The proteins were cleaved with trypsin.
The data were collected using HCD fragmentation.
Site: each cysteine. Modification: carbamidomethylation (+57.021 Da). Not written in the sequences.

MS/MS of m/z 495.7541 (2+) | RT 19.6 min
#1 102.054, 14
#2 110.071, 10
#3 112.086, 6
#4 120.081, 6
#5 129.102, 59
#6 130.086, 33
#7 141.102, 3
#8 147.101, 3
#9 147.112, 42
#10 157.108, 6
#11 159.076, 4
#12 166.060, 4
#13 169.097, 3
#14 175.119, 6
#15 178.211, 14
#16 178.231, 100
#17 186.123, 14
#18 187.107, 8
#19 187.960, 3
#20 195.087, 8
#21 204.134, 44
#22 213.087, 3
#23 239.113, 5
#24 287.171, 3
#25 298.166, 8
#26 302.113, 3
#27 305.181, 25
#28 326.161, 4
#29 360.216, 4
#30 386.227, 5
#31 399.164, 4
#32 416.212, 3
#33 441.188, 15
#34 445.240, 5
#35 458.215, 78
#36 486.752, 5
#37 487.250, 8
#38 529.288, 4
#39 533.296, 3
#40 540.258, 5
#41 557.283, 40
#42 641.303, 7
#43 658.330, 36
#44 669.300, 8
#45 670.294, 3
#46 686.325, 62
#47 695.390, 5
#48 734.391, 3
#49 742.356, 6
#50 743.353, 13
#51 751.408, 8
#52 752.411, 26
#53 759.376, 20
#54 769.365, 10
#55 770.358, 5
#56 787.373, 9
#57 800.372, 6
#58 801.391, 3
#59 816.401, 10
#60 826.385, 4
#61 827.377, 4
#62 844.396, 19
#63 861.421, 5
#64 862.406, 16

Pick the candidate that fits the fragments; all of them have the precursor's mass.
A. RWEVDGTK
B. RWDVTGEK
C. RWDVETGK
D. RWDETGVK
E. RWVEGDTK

Best fit: C
Matching the b and y ions to the spectrum gives 5 for A, 6 for B, 9 for C, 4 for D and 3 for E.

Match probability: 99%
Fragment ions:
102.054  imm. E
112.086  imm. R-NH3
129.102  y1-H2O
130.086  y1-NH3
147.112  y1
159.076  int(TG)
186.123  y2-H2O
187.107  y2-NH3
204.134  y2
287.171  y3-H2O
302.113  int(WD)
305.181  y3
326.161  b2-NH3
416.212  y4-H2O
441.188  b3-NH3
458.215  b3
486.752  p-H2O++
529.288  a4
533.296  y5
540.258  b4-NH3
557.283  b4
658.330  a5
669.300  b5-NH3
686.325  b5
759.376  a6
769.365  b6-H2O
787.373  b6
816.401  a7
826.385  b7-H2O
827.377  b7-NH3
844.396  b7